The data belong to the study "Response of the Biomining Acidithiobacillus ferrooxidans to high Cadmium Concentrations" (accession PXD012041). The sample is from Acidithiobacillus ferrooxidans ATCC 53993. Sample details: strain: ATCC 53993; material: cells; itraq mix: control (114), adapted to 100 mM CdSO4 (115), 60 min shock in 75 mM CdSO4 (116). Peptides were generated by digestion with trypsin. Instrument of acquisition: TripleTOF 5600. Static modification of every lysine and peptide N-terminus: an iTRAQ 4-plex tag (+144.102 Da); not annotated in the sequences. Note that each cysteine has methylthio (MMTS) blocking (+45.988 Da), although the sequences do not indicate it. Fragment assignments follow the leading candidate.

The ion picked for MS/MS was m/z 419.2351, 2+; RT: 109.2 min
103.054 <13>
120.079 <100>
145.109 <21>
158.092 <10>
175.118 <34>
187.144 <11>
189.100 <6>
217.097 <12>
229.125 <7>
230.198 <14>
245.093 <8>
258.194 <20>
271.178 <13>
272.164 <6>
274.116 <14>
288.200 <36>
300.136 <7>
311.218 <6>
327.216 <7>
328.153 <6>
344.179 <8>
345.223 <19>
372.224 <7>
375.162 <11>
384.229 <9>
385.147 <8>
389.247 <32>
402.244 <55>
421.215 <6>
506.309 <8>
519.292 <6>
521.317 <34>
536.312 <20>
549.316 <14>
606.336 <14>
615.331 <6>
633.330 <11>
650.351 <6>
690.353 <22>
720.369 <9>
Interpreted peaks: [(120.079, "imm F"), (175.118, "y1"), (145.109, "cleaved tag"), (158.092, "y1-NH3"), (229.125, "y2-NH3")]
Proposed sequence: TGFAAAR (about even)